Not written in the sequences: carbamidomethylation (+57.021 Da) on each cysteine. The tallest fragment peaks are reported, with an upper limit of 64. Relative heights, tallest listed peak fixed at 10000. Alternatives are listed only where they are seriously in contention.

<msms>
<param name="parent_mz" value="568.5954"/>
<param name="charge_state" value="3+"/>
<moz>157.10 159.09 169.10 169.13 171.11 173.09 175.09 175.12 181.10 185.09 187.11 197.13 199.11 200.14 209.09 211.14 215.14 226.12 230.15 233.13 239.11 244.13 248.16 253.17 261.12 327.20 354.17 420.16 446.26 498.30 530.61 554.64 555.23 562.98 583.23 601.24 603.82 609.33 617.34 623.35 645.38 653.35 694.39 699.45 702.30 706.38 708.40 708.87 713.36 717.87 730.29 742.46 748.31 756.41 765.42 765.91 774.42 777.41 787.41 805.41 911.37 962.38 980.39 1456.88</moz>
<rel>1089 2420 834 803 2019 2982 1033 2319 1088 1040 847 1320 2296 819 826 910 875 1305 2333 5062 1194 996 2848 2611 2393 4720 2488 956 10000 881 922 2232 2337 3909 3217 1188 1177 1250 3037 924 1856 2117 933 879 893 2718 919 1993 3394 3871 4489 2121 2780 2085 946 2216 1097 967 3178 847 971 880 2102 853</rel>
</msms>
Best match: EGNHYFYSPYPTKT
Reliability: 99%
Precursor mass error: +1.0 ppm
Explained intensity: 31%
Backbone bonds with an ion: 7 of 13
Source protein: Dolichyl-diphosphooligosaccharide--protein glycosyltransferase subunit 1 (Rpn1, Q91YQ5)
Position in protein: 158-171
Stretches of unproven order: E1-Y5, P11-T12, K13-T14
Annotation:
248.16  y2
446.26  y4
609.33  y5
706.38  y6
601.24  b5
748.31  b6
911.37  b7
230.15  y2-H2O
420.16  b4-H2O
583.23  b5-H2O
730.29  b6-H2O
980.39  b8-H2O
327.20  internal PTK

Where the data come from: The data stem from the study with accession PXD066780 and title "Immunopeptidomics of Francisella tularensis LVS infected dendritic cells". MHC-II (I-Ab) complexes were immunoprecipitated with Y-3P antibody, acid-eluted and cleaned by SCX and C18 solid-phase extraction. Bacterial pellets were lysed in SDC and digested with Lys-C/trypsin. Nano-LC C18 reversed phase with positive-mode HCD DDA on a Q Exactive. The experiment did not involve protease digestion of the sample. Data acquired on Q Exactive.